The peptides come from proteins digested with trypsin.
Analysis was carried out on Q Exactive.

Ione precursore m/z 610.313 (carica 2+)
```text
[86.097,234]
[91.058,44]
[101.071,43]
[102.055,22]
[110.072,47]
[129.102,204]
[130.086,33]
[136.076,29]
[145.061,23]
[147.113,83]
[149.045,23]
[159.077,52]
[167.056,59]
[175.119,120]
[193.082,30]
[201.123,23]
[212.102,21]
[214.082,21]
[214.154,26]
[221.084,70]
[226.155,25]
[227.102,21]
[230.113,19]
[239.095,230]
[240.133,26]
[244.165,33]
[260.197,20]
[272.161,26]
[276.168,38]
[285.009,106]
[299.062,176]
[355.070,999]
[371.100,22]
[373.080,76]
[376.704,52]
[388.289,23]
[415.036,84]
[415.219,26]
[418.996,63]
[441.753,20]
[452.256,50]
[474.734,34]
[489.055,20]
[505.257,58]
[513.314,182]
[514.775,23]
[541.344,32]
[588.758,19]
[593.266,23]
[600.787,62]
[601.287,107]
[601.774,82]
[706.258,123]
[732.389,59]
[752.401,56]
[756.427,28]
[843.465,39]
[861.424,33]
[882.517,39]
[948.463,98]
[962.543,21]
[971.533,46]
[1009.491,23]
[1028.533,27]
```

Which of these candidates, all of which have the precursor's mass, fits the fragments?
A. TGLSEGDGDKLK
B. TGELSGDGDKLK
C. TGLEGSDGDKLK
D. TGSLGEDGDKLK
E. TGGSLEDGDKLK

Chosen: A (TGLSEGDGDKLK). Per candidate, the matched b and y ions number 9 for A, 5 for B, 7 for C, 5 for D and 4 for E.

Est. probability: 0.99
Ion assignments: 86.097 immonium L/I | 129.102 y_1-H2O | 948.463 y_9 | 147.113 y_1 | 732.389 y_7 | 159.077 b_2 | 474.734 y_9++ | 244.165 a_3 | 130.086 y_1-NH3 | 861.424 y_8 | 272.161 b_3 | 388.289 y_3 | 102.055 immonium E | 260.197 y_2